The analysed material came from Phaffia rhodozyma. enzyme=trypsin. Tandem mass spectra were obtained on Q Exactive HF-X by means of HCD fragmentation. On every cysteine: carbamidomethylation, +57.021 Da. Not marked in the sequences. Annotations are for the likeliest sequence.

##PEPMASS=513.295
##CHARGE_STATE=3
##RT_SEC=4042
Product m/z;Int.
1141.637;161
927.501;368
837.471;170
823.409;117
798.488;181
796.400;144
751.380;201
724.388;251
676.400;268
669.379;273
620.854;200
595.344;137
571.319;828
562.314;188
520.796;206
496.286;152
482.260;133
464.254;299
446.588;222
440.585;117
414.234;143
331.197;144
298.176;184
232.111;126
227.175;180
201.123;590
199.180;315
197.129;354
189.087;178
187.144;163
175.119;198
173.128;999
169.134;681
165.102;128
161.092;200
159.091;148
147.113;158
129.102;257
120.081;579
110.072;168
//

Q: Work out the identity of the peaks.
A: 173.128 -> a2 | 571.319 -> y11 2+ | 169.134 -> internal PV-CO | 201.123 -> b2 | 927.501 -> y9 | 197.129 -> internal PV | 464.254 -> y9 2+ | 669.379 -> y13 2+ | 676.400 -> y6 | 446.588 -> y13 3+ | 520.796 -> y10 2+ | 620.854 -> y12 2+ | 175.119 -> y1 | 562.314 -> y11-H2O 2+ | 298.176 -> b3 | 110.072 -> immonium H | 1141.637 -> y11

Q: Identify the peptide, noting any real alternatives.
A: SIPVTLGGHSLTVTR - near certain, 99%